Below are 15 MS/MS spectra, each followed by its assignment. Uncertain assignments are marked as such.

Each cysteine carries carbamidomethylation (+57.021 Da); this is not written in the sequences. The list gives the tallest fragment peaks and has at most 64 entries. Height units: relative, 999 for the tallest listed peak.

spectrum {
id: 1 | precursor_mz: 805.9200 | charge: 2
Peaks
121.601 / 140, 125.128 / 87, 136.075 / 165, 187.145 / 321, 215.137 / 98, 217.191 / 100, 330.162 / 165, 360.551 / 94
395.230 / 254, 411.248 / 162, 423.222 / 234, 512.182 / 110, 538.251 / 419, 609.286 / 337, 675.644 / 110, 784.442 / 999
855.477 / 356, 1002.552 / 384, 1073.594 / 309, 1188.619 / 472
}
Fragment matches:
imm Y: 136.075
a4: 395.230
y3: 411.248
b4: 423.222
b5: 538.251
b6: 609.286
y6: 784.442
y7: 855.477
y8: 1002.552
y9: 1073.594
y10: 1188.619
Call: [Gln->pyro-Glu]-QPTIDAFAPLYHVR
Reliability: high
Other candidates: none found
Modifications: cyclisation to pyroglutamate on the N-terminus; Elemental formula: C76H111N19O20; Theoretical neutral mass: 1609.8253 Da; From protein: Acetyl esterase/lipase (SAMN05444388_10663, A0A1M5PUU5); Protein positions: 189-202

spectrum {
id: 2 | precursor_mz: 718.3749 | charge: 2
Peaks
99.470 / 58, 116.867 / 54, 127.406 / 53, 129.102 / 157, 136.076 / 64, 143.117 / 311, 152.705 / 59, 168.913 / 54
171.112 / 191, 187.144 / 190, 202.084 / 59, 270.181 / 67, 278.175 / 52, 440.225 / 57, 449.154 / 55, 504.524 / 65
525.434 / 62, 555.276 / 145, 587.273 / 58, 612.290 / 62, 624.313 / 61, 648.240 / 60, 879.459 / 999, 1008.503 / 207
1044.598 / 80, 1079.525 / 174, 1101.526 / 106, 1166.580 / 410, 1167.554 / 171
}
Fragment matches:
y1-H2O: 129.102
imm Y: 136.076
a2: 143.117
b2: 171.112
b3: 270.181
y8^2: 440.225
y5: 555.276
y12-H2O^2: 624.313
y8: 879.459
y9: 1008.503
y10: 1079.525
y11: 1166.580
Call: GIVSAEPNLASSYK
Reliability: high
Other candidates: none found
Modifications: none; Elemental formula: C63H102N16O22; Theoretical neutral mass: 1434.7355 Da; From protein: Peptidase family M23 (SAMN05444388_103100, A0A1M5KK64); Protein positions: 322-335

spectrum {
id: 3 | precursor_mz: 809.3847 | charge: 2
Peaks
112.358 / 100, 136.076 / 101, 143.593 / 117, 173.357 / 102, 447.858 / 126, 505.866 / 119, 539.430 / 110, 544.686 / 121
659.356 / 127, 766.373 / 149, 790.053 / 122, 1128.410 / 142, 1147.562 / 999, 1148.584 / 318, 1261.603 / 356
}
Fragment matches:
imm Y: 136.076
y6: 766.373
y10: 1147.562
y11: 1261.603
Call: NGNANPGNLAYLEDR
Reliability: low
Other candidates: none found

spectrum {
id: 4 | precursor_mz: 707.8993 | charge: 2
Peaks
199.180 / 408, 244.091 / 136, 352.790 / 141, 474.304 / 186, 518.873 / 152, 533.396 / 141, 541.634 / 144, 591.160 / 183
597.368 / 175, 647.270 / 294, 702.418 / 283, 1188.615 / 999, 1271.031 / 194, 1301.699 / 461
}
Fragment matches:
a2: 199.180
NE internal: 244.091
y4: 474.304
y6: 702.418
y10: 1188.615
y11: 1301.699
Call: ILNEDKEVVLSR
Reliability: high
Other candidates: none found
Modifications: none; Elemental formula: C61H107N17O21; Theoretical neutral mass: 1413.7827 Da

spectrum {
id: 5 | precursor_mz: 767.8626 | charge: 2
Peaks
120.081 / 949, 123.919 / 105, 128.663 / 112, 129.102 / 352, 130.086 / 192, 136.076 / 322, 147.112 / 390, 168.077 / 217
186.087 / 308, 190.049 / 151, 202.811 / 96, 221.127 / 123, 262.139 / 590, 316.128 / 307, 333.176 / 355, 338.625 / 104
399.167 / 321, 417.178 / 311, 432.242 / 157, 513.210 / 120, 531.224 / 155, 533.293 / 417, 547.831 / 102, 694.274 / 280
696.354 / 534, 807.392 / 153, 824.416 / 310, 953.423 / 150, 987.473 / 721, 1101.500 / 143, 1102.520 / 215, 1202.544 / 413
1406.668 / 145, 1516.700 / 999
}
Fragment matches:
imm F: 120.081
y1-H2O: 129.102
y1-NH3: 130.086
imm Y: 136.076
y1: 147.112
b2-H2O: 168.077
b2: 186.087
y2: 262.139
b3-NH3: 316.128
y3: 333.176
b4-NH3: 417.178
y4: 432.242
b5-NH3: 531.224
y5: 533.293
b6-NH3: 694.274
y6: 696.354
y7-NH3: 807.392
y7: 824.416
y8: 987.473
b10: 1202.544
y12: 1406.668
Call: QGFTNYQYTVADK
Reliability: very high
Other candidates: none found
Modifications: none; Elemental formula: C69H99N17O23; Theoretical neutral mass: 1533.7100 Da; From protein: Type 9 secretion system plug protein N-terminal domain-containing protein (SAMN05444388_101146, A0A1M5FX00); Protein positions: 357-369

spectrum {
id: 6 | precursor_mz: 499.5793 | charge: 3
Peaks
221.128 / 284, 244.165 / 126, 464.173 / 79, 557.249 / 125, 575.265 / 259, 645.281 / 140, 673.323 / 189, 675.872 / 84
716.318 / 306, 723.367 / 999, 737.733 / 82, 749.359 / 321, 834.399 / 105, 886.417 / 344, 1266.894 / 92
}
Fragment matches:
b6-H2O: 557.249
b6: 575.265
y6: 723.367
y7-NH3: 834.399
Call: VGTTTDAQGNYEIK
Reliability: low
Other candidates: none found

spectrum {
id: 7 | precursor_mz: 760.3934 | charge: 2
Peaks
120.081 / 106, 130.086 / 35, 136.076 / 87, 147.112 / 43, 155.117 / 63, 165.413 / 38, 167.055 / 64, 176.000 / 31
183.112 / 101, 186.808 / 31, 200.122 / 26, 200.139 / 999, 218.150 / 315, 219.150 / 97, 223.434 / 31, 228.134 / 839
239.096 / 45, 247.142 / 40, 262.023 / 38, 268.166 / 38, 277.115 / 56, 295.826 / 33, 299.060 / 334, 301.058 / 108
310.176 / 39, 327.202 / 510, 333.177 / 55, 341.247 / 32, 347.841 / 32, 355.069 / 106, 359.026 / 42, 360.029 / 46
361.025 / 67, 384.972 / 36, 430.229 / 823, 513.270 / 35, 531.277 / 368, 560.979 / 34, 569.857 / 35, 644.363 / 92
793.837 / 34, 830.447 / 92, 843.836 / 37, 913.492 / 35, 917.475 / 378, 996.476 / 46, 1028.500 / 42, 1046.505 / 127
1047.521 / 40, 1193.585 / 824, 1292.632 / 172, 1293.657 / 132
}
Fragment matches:
imm F: 120.081
y1-NH3: 130.086
y1: 147.112
a2: 200.139
y2: 218.150
VF-CO internal: 219.150
b2: 228.134
VF internal: 247.142
b3-NH3: 310.176
b3: 327.202
y3: 333.177
y4: 430.229
y5-H2O: 513.270
y5: 531.277
y6: 644.363
y7: 830.447
y8: 917.475
y9-H2O: 1028.500
y9: 1046.505
y10: 1193.585
Call: NLVFESWLTPDAK
Reliability: very high
Other candidates: none found
Modifications: none; Elemental formula: C71H106N16O21; Theoretical neutral mass: 1518.7718 Da; From protein: Glycosyl-hydrolase 97 C-terminal, oligomerisation (SAMN05444388_101545, A0A1M5GSK7); Protein positions: 240-252

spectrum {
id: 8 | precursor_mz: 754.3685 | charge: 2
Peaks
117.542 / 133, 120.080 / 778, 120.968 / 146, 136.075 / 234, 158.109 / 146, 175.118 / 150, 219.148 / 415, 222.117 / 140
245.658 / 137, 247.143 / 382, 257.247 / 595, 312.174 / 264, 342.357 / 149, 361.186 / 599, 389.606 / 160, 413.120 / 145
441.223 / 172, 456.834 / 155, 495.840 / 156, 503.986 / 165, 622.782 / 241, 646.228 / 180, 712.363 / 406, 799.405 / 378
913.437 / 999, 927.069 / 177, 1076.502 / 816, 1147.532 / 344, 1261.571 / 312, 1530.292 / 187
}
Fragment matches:
imm F: 120.080
imm Y: 136.075
y1: 175.118
a2: 219.148
b2: 247.143
y2: 312.174
b3: 361.186
y3: 441.223
y11-NH3^2: 622.782
y6: 712.363
y7: 799.405
y8: 913.437
y9: 1076.502
y10: 1147.532
y11: 1261.571
Call: FVNAYNSTAVEHR
Reliability: very high
Other candidates: none found
Modifications: none; Elemental formula: C66H98N20O21; Theoretical neutral mass: 1506.7215 Da; From protein: TonB-linked outer membrane protein, SusC/RagA family (SAMN05444388_101374, A0A1M5GE35); Protein positions: 576-588

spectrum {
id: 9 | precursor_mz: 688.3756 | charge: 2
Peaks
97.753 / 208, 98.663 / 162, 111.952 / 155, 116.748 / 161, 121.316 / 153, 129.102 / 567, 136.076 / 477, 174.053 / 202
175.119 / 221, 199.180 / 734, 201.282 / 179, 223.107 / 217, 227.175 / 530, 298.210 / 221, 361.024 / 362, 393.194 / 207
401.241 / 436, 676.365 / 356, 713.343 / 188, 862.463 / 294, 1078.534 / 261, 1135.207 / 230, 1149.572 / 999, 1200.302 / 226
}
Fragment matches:
y1: 175.119
a2: 199.180
b2: 227.175
b3: 298.210
y6: 676.365
y8: 862.463
y10: 1078.534
y11: 1149.572
Call: ILASESVSALETR
Reliability: high
Other candidates: none found
Modifications: none; Elemental formula: C58H102N16O22; Theoretical neutral mass: 1374.7355 Da; From protein: Glycoside hydrolase (BKM63_19705, A0A1J7BN92); Protein positions: 491-503

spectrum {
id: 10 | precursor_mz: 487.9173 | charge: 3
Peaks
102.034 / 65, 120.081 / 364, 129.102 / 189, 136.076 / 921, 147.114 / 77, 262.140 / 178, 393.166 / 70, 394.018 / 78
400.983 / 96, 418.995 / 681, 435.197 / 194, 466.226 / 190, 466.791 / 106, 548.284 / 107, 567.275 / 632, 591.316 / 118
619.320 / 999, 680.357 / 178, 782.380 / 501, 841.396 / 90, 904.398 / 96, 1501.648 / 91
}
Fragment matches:
imm F: 120.081
y1-H2O: 129.102
imm Y: 136.076
y1: 147.114
y2: 262.140
b3: 435.197
y4: 466.226
b4: 548.284
y5: 567.275
b5: 619.320
y6: 680.357
b6: 782.380
Call: RDYLAYITGFDK
Reliability: very high
Other candidates: none found
Modifications: none; Elemental formula: C68H100N16O20; Theoretical neutral mass: 1460.7300 Da

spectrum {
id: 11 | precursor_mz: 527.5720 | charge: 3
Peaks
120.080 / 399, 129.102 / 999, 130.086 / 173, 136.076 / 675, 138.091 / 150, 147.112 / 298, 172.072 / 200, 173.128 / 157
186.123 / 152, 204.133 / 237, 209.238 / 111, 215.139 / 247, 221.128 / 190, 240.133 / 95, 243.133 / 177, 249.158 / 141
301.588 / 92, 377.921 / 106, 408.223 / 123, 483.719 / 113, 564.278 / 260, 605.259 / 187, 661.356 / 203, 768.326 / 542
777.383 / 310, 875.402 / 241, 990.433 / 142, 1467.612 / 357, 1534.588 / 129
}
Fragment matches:
imm F: 120.080
y1-H2O: 129.102
y1-NH3: 130.086
y1: 147.112
a2: 173.128
y2-H2O: 186.123
y2: 204.133
y8: 875.402
y9: 990.433
y13: 1467.612
Call: ISNEFDSHCSSLGK
Reliability: high
Other candidates: none found
Modifications: only the fixed ones; Elemental formula: C65H101N19O25S; Theoretical neutral mass: 1579.6937 Da; From protein: Hypothetical lipoprotein (Fjoh_1704, A5FJ89); Protein positions: 118-131

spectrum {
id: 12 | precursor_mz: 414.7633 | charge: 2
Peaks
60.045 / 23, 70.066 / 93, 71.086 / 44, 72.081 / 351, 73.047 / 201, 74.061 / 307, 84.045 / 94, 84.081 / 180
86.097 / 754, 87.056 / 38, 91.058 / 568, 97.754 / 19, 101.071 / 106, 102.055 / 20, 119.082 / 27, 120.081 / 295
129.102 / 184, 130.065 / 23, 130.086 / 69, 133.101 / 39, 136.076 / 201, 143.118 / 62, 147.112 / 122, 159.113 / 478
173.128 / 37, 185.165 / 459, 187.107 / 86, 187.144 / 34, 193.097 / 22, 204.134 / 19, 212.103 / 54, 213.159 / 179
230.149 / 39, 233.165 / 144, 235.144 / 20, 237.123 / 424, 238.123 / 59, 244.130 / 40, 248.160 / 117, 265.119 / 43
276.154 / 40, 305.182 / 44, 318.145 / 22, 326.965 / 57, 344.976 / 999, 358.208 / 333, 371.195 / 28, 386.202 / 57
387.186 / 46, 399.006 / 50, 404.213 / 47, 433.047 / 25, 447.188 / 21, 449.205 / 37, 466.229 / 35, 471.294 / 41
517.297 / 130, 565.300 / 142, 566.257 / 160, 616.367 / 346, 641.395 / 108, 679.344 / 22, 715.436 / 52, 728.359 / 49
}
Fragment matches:
imm V: 72.081
imm E-H2O: 84.045
imm K-NH3: 84.081
imm L/I: 86.097
imm Q: 101.071
imm E: 102.055
y1-H2O: 129.102
y1-NH3: 130.086
y1: 147.112
a2: 185.165
b2: 213.159
y2: 276.154
y3-H2O: 386.202
y3-NH3: 387.186
y3: 404.213
y4: 517.297
y5: 616.367
y6: 715.436
Call: LVVLQEK
Reliability: very high
Other candidates: none found
Modifications: none; Elemental formula: C38H69N9O11; Theoretical neutral mass: 827.5117 Da; From protein: TonB-linked outer membrane protein, SusC/RagA family (SAMN05444388_12128, A0A1M5VZ16); Protein positions: 81-87

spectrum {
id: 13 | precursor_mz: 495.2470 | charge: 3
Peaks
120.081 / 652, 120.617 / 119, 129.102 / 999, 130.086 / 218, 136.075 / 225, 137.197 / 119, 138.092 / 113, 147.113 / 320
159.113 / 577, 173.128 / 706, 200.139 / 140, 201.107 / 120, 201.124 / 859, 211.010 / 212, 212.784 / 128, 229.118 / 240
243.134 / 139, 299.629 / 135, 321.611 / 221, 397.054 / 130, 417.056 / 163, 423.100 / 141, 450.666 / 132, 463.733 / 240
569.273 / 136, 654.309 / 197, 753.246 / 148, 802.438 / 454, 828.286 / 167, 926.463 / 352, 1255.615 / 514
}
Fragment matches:
y1-H2O: 129.102
y1-NH3: 130.086
imm Y: 136.075
y1: 147.113
y2-H2O: 200.139
a2: 201.124
b2: 229.118
y9^2: 463.733
y6: 654.309
y9: 926.463
y12: 1255.615
Call: VESIESGKDGYTAK
Reliability: high
Other candidates: none found
Modifications: none; Elemental formula: C63H102N16O25; Theoretical neutral mass: 1482.7202 Da

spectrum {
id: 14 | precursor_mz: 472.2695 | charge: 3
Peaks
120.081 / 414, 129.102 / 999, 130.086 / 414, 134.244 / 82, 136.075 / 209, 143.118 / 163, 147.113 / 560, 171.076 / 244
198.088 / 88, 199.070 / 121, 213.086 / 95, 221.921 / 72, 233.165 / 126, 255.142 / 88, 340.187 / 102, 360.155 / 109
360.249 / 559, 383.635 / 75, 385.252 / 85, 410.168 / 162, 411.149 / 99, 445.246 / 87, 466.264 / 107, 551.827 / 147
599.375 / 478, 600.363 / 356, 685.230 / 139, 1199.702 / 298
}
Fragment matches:
imm F: 120.081
y1-H2O: 129.102
y1-NH3: 130.086
y1: 147.113
b2-H2O: 198.088
b2-NH3: 199.070
PD internal: 213.086
PEL internal: 340.187
PDF internal: 360.155
b4-H2O: 410.168
b4-NH3: 411.149
prec-H2O^3: 466.264
y9^2: 551.827
y5: 599.375
y10: 1199.702
Call: QSPDFLKPELLK
Reliability: high
Other candidates: none found
Modifications: none; Elemental formula: C66H107N15O19; Theoretical neutral mass: 1413.7868 Da; From protein: CubicO group peptidase, beta-lactamase class C family (SAMN05444388_102346, A0A1M5J2I6); Protein positions: 300-311

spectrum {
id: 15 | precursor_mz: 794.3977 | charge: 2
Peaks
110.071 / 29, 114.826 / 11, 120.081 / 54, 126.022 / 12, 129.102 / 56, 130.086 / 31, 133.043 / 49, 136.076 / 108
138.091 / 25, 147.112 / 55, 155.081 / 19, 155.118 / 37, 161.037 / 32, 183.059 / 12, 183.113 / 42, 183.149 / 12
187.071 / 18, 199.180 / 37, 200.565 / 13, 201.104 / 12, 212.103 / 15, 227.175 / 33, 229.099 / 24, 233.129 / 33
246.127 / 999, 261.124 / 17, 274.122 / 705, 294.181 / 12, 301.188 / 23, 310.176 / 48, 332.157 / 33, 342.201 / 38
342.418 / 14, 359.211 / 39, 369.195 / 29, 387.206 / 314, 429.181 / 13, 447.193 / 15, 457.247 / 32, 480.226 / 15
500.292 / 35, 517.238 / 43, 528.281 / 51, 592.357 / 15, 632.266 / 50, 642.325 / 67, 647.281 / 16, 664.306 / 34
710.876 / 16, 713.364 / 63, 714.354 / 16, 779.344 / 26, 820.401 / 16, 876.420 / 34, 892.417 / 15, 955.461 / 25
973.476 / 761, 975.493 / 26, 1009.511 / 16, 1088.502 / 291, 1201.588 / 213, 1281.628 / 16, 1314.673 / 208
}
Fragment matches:
imm F: 120.081
y1-H2O: 129.102
y1-NH3: 130.086
a1: 133.043
imm Y: 136.076
y1: 147.112
IL-CO internal: 199.180
IL internal: 227.175
PY-CO internal: 233.129
a2: 246.127
PY internal: 261.124
b2: 274.122
y2: 310.176
LLD internal: 342.201
a3: 359.211
b3-H2O: 369.195
b3: 387.206
y3: 457.247
b4: 500.292
PYANA internal: 517.238
y4: 528.281
y5: 642.325
PYANAF internal: 664.306
y6: 713.364
y7: 876.420
y8: 973.476
y9: 1088.502
y10: 1201.588
y11: 1314.673
Call: CILLDPYANAFYK
Reliability: very high
Other candidates: none found
Modifications: only the fixed ones; Elemental formula: C75H110N16O20S; Theoretical neutral mass: 1586.7803 Da

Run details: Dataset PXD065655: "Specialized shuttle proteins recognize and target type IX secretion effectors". Sample species: Flavobacterium johnsoniae. Enzyme: trypsin. MS instrument: Q Exactive Plus. Note that fragments of known charge are reported as if singly charged.